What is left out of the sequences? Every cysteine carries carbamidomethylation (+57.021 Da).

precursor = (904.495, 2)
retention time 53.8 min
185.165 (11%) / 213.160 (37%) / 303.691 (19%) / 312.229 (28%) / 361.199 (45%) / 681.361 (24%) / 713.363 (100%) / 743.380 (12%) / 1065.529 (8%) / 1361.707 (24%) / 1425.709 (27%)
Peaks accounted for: 361.199 = y2, 743.380 = y6, 1425.709 = y12, 713.363 = y12^2, 213.160 = b2, 312.229 = b3, 681.361 = y12-64^2, 185.165 = a2
Best candidate: VLVAPPVM(ox)ELPGLDWR 0.90
Bonds covered: 5 of 15; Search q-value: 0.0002; From protein: N-ethylammeline chlorohydrolase (RAM_47565, A0A9R0P7W5); Position in protein: 141-156; Species: Amycolatopsis mediterranei; Neutral mass: 1806.975 Da

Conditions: The biological material was derived from Amycolatopsis mediterranei S699. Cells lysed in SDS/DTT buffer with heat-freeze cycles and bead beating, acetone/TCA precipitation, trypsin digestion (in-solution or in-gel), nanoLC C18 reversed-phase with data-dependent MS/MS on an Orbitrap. Recorded for this sample: material: cells. Proteins were digested with trypsin. MS instrument: Q Exactive.